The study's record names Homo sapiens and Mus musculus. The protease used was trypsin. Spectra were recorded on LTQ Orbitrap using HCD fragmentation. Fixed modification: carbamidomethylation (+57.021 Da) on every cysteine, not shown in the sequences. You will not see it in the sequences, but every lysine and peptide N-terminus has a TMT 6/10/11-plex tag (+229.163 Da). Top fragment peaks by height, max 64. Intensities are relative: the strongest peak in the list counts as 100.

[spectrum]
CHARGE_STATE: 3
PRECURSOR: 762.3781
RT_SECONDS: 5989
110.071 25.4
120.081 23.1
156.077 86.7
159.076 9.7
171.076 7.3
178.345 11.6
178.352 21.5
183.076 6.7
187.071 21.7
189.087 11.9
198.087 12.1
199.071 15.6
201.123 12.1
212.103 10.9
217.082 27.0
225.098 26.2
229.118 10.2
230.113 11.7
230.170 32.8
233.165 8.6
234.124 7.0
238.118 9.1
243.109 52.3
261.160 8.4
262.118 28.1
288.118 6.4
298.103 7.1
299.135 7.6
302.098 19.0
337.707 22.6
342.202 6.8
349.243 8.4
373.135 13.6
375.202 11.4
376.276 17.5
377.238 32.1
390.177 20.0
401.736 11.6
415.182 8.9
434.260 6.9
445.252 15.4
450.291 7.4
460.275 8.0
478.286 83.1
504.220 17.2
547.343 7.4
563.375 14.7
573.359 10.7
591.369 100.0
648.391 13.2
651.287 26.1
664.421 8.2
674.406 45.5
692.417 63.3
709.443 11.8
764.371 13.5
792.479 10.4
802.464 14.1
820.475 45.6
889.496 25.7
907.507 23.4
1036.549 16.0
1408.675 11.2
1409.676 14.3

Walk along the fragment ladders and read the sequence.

The 3+ precursor at m/z 762.3781 corresponds to a neutral mass of 2284.112 Da.

y series, C-terminal end first, starting from the mass of water plus a proton (19.018):
y1 156.077: +137.059 = H
y2 243.109: +87.032 = S
y3 390.177: +147.068 = F
y4 504.220: +114.043 = N
y5 651.287: +147.067 = F
y6 764.371: +113.084 = L/I
The last y ion falls 1520.75 short of MH+, which corresponds to a gap of unknown composition

In the b series, reading runs from the N-terminus and begins at a proton (1.007):
b1 377.238: +376.231 = F with the terminal +229.16
b2 478.286: +101.048 = T
b3 591.369: +113.083 = L/I
b4 692.417: +101.048 = T
b5 820.475: +128.058 = Q
b6 907.507: +87.032 = S
b7 1036.549: +129.042 = E
b? 1408.675: +372.126 = a gap of unknown composition

Given the precursor mass, the b ion at 1408.675 and the y ion at 764.371 break bonds that are 113.08 apart: L/I

Reading, N- to C-terminus: FTLTQSE[gap 372.126]LLFNFSH (unresolved stretches are given as masses). L is written for L/I.

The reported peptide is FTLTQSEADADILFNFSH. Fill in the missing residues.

Gap 372.126 -> ADAD (372.128)
Calculated mass 2284.121 Da; observed 2284.112 Da.

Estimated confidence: 99%
Peaks accounted for: 110.071 immonium H, 120.081 immonium F, 156.077 y1, 159.076 AD-CO internal, 187.071 AD internal, 189.087 SE-CO internal, 199.071 SE-H2O internal, 201.123 DI-CO internal, 212.103 TQ-H2O internal, 217.082 SE internal, 225.098 y2-H2O, 229.118 DI internal, 230.113 TQ internal, 230.170 whole tag, 233.165 LF-CO internal, 234.124 FN-CO internal, 243.109 y2, 261.160 LF internal, 262.118 FN internal, 288.118 SEA internal, 302.098 DAD internal, 342.202 DIL internal, 349.243 a1, 373.135 ADAD internal, 375.202 LFN internal, 377.238 b1, 390.177 y3, 415.182 DADI internal, 450.291 a2, 460.275 b2-H2O, 478.286 b2, 504.220 y4, 563.375 a3, 573.359 b3-H2O, 591.369 b3, 651.287 y5, 664.421 a4, 674.406 b4-H2O, 692.417 b4, 764.371 y6, 792.479 a5, 802.464 b5-H2O, 820.475 b5, 889.496 b6-H2O, 907.507 b6, 1036.549 b7, 1408.675 b11, 1409.676 b11 13C